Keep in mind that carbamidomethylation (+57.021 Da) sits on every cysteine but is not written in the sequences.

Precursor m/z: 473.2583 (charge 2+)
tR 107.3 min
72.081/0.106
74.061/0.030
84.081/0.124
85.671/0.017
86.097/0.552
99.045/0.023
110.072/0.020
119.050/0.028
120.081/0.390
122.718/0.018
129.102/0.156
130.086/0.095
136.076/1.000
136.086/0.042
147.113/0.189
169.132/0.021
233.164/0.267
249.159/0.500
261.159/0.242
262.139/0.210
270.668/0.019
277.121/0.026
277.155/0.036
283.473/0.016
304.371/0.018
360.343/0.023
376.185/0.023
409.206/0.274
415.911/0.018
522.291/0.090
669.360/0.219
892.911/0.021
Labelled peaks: 147.113 y1 +K; 262.139 y2 +D; 409.206 y3 +F; 522.291 y4 +L; 669.360 y5 +F; 277.155 b2 +YI; 129.102 y1-H2O; 130.086 y1-NH3; 249.159 a2; 233.164 IF-CO internal; 261.159 IF internal; 376.185 LFD internal; 84.081 imm K-NH3; 86.097 imm L/I; 120.081 imm F; 136.076 imm Y
Putative peptide: YIFLFDK
Confidence in the match: almost certain, 99%
Modified residues: none | Elemental formula: C49H68N8O11 | Theoretical neutral mass: 944.5008 Da | Error: +1.4 ppm | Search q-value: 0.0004 | Protein's organism: Mytilus edulis | Precursor neutral mass: 944.502 Da | Stretches of unproven order: Y1-I2

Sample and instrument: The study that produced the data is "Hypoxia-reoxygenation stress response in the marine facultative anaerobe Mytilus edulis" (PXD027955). The analysed material came from Mytilus edulis. Sample details: material: digestive gland mitochondria; extract: phosphoprotein enrichment; treatment: normoxic control. Enzymatic digestion was performed using trypsin. MS/MS acquired on Q Exactive.